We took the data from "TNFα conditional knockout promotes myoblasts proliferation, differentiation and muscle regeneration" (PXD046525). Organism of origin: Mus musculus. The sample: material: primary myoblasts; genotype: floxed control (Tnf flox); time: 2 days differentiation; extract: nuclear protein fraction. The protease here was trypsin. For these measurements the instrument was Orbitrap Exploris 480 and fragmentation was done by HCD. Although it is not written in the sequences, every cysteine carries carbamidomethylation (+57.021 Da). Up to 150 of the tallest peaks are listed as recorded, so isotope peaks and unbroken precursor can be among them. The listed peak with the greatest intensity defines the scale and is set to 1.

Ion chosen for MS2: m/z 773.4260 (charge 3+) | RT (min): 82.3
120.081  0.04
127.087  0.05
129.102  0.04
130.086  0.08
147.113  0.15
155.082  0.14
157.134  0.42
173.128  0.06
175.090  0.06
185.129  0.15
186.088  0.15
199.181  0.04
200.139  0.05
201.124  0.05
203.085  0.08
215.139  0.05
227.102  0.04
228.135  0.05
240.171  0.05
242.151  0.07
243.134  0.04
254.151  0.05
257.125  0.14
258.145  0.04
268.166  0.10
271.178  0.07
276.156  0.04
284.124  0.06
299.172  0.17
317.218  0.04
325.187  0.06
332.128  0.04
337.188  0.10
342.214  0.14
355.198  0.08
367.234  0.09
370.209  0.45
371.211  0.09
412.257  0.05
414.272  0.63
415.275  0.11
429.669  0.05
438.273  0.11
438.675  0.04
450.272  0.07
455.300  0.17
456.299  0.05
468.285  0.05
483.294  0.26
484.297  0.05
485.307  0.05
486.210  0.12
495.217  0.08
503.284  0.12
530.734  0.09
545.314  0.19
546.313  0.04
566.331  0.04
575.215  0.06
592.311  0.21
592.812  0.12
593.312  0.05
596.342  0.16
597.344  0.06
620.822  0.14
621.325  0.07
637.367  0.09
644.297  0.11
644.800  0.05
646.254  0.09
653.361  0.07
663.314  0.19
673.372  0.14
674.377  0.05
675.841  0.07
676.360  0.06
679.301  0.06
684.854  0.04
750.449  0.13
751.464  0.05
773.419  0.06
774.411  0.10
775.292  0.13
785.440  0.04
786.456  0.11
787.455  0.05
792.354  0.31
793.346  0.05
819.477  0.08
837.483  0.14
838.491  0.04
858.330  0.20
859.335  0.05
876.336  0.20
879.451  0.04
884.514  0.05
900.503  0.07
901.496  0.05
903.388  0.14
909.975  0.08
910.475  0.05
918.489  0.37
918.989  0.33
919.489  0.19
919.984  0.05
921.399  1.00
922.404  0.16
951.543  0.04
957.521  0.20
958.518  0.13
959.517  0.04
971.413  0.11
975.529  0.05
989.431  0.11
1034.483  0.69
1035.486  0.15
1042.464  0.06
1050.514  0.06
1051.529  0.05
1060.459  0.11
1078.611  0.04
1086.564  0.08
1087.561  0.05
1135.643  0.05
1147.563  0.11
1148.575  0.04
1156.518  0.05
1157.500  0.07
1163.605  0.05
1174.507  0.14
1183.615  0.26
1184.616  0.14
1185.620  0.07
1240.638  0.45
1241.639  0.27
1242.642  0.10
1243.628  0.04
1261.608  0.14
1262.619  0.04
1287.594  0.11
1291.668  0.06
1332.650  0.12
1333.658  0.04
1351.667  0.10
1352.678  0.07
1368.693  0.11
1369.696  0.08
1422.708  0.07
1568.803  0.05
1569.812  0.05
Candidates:
- AIGGALPGISIQGPEGNLQMPGIK | 0.99
Modifications: none; Calculated mass: 2317.2464 Da; Backbone bonds with an ion: 20 of 23; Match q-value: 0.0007; Organism: Mus musculus; Stretches of unproven order: A1-I2, P7-G8, G22-I23
Assignments: 127.087 [internal PG-CO], 129.102 [y1-H2O], 130.086 [y1-NH3], 147.113 [y1], 155.082 [internal PG], 157.134 [a2], 173.128 [internal IS-CO], 185.129 [b2], 186.088 [internal QG], 200.139 [internal NL-CO], 201.124 [internal IS], 227.102 [internal PE], 228.135 [internal NL], 242.151 [b3], 258.145 [internal GIS], 268.166 [internal LPG], 271.178 [a4], 284.124 [internal GPE], 299.172 [b4], 317.218 [y3], 337.188 [y6(2+)], 342.214 [a5], 355.198 [internal PGIS], 370.209 [b5], 371.211 [b5 M+1], 414.272 [y4], 415.275 [y4 M+1], 455.300 [a6], 456.299 [a6 M+1], 468.285 [internal PGISI], 483.294 [b6], 484.297 [b6 M+1], 545.314 [y5], 546.313 [y5 M+1], 592.311 [y11(2+)], 592.812 [y11(2+) M+1], 593.312 [y11(2+) M+2], 596.342 [internal PGISIQ], 597.344 [internal PGISIQ M+1], 620.822 [y12(2+)], 621.325 [y12(2+) M+1], 637.367 [b8], 673.372 [y6], 674.377 [y6 M+1], 675.841 [y13-H2O(2+)], 684.854 [y13(2+)], 750.449 [b9], 773.419 [precursor(3+)], 786.456 [y7], 787.455 [y7 M+1], 819.477 [b10-H2O], 837.483 [b10], 838.491 [b10 M+1], 900.503 [y8], 909.975 [y18-NH3(2+)], 910.475 [y18-NH3(2+) M+1], 918.489 [y18(2+)], 918.989 [y18(2+) M+1], 919.489 [y18(2+) M+2], 919.984 [y18(2+) M+3], 957.521 [y9], 958.518 [y9 M+1], 959.517 [y9 M+2], 1086.564 [y10], 1087.561 [y10 M+1], 1135.643 [b13], 1183.615 [y11], 1184.616 [y11 M+1], 1185.620 [y11 M+2], 1240.638 [y12], 1241.639 [y12 M+1], 1242.642 [y12 M+2], 1351.667 [y13-NH3], 1352.678 [y13-NH3 M+1], 1368.693 [y13], 1369.696 [y13 M+1], 1568.803 [y15], 1569.812 [y15 M+1]